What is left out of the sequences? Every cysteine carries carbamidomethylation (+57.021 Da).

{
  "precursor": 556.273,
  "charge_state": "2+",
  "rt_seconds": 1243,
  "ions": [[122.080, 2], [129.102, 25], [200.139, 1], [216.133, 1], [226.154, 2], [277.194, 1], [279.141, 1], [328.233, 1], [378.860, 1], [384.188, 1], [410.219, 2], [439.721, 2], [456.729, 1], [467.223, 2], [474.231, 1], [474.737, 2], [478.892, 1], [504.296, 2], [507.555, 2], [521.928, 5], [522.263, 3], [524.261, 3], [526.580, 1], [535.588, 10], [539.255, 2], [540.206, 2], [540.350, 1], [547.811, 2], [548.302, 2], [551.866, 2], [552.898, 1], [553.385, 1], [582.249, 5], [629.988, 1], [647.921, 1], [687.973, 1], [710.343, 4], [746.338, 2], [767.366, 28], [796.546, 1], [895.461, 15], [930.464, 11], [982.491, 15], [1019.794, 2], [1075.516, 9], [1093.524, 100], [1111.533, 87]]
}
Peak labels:
467.223	y3 +REY
582.249	y4 +D
710.343	y5 +K
767.366	y6 +G
384.188	y6++
895.461	y7 +K
982.491	y8 +S
930.464	b8
439.721	y7-NH3++
456.729	b8-H2O++
1111.533	parent
Call: ESKGKDREY (firm, 99%)
Mods: none
Formula: C46H74N14O18
Bond coverage: 7 of 8
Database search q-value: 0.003
Order taken from the database: R7-E8

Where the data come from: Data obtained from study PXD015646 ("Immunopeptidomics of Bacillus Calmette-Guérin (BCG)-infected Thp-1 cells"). Recorded for this sample: organism: Homo sapiens infected with Mycobacterium bovis BCG; strain: THP-1; material: macrophage-like cells (PMA-differentiated); treatment: infection with BCG-GFP; extract: HLA class I-bound peptides (W6/32 immunoprecipitation); fraction: pooled odd HPLC fractions. Protease: none. The data come from Orbitrap Fusion Lumos.